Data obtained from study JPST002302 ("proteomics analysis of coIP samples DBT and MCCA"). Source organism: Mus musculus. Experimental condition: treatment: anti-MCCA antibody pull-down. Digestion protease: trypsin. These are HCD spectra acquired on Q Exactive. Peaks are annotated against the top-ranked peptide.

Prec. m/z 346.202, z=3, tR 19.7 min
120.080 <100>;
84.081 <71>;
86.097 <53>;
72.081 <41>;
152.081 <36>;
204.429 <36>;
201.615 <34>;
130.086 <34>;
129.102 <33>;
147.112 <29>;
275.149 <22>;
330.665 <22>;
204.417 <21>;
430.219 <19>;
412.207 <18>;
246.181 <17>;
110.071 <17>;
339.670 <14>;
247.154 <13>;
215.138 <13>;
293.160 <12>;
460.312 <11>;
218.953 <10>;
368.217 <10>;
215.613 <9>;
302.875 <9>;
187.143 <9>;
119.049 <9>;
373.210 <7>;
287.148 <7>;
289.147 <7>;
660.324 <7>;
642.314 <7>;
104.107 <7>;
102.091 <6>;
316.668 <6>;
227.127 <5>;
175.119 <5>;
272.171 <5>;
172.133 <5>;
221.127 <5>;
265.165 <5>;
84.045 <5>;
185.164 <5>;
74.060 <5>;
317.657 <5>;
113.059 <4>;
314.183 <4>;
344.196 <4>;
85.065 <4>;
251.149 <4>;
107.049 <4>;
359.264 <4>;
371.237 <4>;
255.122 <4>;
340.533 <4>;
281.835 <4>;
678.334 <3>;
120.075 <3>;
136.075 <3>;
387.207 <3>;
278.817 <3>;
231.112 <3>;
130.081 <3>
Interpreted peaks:
| m/z | ion |
|---|---|
| 147.112 | y1 |
| 74.060 | y1++ |
| 246.181 | y2 |
| 359.264 | y3 |
| 460.312 | y4 |
| 293.160 | b2 |
| 430.219 | b3 |
| 215.613 | b3++ |
| 289.147 | b4++ |
| 678.334 | b5 |
| 339.670 | b5++ |
| 129.102 | y1-H2O |
| 130.086 | y1-NH3 |
| 275.149 | b2-H2O |
| 412.207 | b3-H2O |
| 660.324 | b5-H2O |
| 330.665 | b5-H2O++ |
| 387.207 | b6-H2O++ |
| 152.081 | a1 |
| 265.165 | a2 |
| 187.143 | internal-TL-CO |
| 215.138 | internal-TL |
| 251.149 | internal-LH |
| 72.081 | imm(V) |
| 84.081 | imm(K-NH3) |
| 86.097 | imm(L/I) |
| 110.071 | imm(H) |
| 120.080 | imm(F) |
Top hit: (ac)-HLHFTLVK (confidence 0.55); anything else (confidence 0.45)
Observed mass: 1035.584 Da